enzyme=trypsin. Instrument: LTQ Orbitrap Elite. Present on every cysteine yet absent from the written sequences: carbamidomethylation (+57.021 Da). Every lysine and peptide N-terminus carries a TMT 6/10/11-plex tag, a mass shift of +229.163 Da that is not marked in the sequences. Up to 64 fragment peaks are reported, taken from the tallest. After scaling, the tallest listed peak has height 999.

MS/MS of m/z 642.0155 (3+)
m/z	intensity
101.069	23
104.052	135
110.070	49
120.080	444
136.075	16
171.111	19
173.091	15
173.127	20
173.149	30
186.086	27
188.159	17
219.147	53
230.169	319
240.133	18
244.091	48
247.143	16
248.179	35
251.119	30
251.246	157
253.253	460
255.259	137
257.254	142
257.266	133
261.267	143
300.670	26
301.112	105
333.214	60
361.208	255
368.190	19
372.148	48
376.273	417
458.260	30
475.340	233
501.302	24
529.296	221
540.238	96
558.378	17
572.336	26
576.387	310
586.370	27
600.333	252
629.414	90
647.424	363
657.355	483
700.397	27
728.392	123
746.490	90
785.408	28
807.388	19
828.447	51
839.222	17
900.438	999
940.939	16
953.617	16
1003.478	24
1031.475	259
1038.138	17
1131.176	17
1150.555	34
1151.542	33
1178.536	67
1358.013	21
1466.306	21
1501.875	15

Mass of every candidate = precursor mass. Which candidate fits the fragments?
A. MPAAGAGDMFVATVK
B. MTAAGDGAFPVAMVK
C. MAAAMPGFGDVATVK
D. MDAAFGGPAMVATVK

A. Number of matched b and y ions: 15 for A, 3 for B, 7 for C and 7 for D.

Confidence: 0.99
Fragment annotation:
b8	900.438
b5	657.355
F immonium	120.080
y1	376.273
y4	647.424
intact tag	230.169
y3	576.387
b9	1031.475
b1	361.208
b4	600.333
y2	475.340
b3	529.296
M immonium	104.052
b6	728.392
int GAGD	301.112
y4-H2O	629.414
y5	746.490
b10	1178.536
a1	333.214
int FV-CO	219.147
int AGD	244.091
a10	1150.555
b2	458.260
b7	785.408
a6	700.397
int GAG	186.086
a4	572.336
a3	501.302
a9	1003.478
int VA	171.111
int PAAGA	368.190
int PAA	240.133
y3-H2O	558.378
int FV	247.143
int AT	173.091